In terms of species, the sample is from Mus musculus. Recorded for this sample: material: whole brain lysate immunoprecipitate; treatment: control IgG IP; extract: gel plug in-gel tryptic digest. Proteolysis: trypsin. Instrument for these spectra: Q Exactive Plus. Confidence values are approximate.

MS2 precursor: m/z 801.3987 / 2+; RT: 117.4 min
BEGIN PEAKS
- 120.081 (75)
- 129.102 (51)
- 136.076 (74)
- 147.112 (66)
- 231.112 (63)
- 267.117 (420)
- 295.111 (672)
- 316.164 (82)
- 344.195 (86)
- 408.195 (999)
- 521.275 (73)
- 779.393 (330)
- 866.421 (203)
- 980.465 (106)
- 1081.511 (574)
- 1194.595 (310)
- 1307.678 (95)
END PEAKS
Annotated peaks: immonium F at 120.081 | y1-H2O at 129.102 | y1 at 147.112 | b2-CH4SO at 231.112 | a2 at 267.117 | b2 at 295.111 | b3-CH4SO at 344.195 | b3 at 408.195 | b4 at 521.275 | y7 at 779.393 | y8 at 866.421 | y9 at 980.465 | y10 at 1081.511 | y11 at 1194.595 | y12 at 1307.678
Top hit: M(ox)FLITNSPSSFVDK (near certain)
Calculated monoisotopic mass: 1600.7807 Da
Share of listed intensity explained: 96%
Backbone bonds with an ion: 7 of 13
Observed mass: 1600.783 Da